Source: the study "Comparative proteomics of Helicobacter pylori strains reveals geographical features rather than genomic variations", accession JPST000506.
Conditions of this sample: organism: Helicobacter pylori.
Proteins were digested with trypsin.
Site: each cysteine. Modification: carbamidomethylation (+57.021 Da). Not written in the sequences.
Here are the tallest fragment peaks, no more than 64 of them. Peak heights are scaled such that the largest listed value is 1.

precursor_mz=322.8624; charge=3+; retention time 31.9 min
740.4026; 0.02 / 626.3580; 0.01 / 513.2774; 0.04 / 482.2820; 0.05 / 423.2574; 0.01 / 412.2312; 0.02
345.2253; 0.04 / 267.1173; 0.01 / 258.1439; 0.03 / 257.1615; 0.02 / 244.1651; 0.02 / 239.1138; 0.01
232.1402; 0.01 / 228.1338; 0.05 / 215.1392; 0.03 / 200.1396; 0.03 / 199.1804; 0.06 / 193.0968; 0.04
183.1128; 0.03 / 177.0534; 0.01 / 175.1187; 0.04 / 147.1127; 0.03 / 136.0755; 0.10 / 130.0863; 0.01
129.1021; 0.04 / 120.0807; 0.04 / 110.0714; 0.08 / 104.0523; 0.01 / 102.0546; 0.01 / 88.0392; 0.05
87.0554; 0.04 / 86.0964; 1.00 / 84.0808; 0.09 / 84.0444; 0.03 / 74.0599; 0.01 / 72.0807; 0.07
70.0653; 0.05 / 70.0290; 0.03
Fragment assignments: 74.0599 (y1++); 84.0444 (imm(Q-NH3)); 84.0808 (imm(K-NH3)); 86.0964 (imm(L/I)); 87.0554 (imm(N)); 110.0714 (imm(H)); 129.1021 (y1-H2O); 130.0863 (y1-NH3); 147.1127 (y1); 199.1804 (a2); 200.1396 (internal LN-CO); 215.1392 (internal LT); 228.1338 (internal LN); 239.1138 (internal TH); 257.1615 (y2-H2O); 258.1439 (y2-NH3); 412.2312 (y3); 513.2774 (y4); 626.3580 (y5); 740.4026 (y6)
Top candidate: LLNLTHQK (prob. 99%)
Modifications: none; Molecular formula: C43H75N13O12; Theoretical neutral mass: 965.5658 Da; Error: -0.5 ppm; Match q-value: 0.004; Neutral mass: 965.565 Da; Order taken from the database: H6-Q7